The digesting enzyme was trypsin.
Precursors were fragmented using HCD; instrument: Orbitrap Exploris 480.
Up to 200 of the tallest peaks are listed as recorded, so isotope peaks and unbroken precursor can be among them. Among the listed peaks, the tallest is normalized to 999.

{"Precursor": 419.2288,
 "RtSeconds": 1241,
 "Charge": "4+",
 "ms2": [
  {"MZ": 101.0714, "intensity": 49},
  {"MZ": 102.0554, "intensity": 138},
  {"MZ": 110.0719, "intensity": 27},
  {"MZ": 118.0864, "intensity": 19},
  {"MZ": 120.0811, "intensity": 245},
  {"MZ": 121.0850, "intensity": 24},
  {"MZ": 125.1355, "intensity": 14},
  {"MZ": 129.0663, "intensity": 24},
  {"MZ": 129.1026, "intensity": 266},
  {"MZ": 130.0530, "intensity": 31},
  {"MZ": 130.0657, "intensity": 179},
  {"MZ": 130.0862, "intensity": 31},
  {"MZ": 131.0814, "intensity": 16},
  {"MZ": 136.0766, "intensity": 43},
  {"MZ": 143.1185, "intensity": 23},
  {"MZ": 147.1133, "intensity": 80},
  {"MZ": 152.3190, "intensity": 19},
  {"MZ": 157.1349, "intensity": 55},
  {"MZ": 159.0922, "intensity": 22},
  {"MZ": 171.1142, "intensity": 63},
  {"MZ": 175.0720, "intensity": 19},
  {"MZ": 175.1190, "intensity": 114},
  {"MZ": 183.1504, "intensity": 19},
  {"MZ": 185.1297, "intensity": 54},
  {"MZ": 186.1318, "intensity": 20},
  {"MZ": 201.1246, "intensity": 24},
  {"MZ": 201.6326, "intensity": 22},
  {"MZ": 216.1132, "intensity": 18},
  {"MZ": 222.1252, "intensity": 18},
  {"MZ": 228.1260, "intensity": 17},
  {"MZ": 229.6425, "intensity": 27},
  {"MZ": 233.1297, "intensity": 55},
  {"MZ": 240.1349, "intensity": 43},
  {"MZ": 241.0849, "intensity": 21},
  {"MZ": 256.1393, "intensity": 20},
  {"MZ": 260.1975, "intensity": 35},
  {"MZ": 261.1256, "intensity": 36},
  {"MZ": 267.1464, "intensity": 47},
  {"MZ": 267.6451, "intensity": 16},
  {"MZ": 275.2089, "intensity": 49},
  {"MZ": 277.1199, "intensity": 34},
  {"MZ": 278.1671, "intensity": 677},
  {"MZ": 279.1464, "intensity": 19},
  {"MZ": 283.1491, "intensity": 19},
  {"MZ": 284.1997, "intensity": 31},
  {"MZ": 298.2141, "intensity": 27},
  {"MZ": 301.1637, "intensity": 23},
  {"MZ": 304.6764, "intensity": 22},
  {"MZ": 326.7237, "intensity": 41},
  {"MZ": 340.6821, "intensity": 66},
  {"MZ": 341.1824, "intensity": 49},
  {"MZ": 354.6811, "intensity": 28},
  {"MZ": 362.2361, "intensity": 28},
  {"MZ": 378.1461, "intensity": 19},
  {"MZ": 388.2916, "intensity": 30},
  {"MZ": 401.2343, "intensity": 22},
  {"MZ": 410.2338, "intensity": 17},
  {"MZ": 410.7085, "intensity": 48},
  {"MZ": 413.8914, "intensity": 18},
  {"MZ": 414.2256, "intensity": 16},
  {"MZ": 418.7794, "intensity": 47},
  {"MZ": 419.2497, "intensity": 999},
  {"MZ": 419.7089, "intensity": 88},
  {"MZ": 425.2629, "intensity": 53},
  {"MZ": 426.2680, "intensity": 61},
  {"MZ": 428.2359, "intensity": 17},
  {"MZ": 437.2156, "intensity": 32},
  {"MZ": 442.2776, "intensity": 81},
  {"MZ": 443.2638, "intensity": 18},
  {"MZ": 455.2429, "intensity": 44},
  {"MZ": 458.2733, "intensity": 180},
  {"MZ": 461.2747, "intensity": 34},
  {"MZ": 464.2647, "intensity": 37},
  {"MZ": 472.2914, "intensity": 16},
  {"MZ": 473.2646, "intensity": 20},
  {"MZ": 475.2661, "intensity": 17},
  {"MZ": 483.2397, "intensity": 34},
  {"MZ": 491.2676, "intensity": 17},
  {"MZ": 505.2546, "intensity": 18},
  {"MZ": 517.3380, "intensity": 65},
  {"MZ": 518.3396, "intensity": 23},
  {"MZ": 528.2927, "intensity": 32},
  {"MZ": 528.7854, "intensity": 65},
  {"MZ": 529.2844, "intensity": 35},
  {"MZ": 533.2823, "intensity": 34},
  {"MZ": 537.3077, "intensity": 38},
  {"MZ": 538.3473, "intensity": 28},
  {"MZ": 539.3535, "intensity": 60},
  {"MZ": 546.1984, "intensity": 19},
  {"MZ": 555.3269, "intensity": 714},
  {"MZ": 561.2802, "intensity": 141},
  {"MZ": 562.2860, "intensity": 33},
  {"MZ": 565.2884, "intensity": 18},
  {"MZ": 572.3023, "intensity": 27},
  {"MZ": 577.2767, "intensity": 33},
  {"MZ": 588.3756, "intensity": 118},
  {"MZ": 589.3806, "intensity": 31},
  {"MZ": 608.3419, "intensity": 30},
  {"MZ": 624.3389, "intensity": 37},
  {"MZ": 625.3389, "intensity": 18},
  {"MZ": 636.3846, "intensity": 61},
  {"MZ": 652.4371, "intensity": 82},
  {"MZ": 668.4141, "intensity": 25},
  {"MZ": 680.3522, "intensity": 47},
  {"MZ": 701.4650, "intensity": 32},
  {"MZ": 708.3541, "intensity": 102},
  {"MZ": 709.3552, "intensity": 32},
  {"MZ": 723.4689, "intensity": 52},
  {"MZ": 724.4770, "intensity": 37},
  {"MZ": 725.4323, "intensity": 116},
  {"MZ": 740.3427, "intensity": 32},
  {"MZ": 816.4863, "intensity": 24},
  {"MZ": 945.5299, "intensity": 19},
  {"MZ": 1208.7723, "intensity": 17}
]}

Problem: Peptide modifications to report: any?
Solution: The answer is no.

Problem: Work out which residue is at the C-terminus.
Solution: Lysine [K].

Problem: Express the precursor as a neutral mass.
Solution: Mass (neutral) 1672.886 Da, computed as (m/z − 1.00728) × 4.

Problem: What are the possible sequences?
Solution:
1) QKGWTQEDLAEKLK	99%

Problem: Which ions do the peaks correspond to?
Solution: a(1) 101.0714, Imm-E 102.0554, b(2)-H2O 2+ 120.0811, y(1)-H2O 129.1026, y(1)-NH3 130.0862, y(1) 147.1133, Imm-W 159.0922, b(2)-NH3 240.1349, y(2) 260.1975, b(5) 2+ 301.1637, y(3) 388.2916, y(8)-H2O 2+ 464.2647, y(8) 2+ 473.2646, b(4)-NH3 483.2397, y(4) 517.3380, y(4) iso1 518.3396, y(9)-H2O 2+ 528.2927, y(9)-NH3 2+ 528.7854, y(9)-NH3 2+ iso1 529.2844, y(5) 588.3756, y(5) iso1 589.3806, y(6) 701.4650, y(7) 816.4863, y(8) 945.5299

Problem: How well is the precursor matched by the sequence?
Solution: Theory gives m/z 419.2269; the error is then +4.6 ppm.

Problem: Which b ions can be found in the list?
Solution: b5.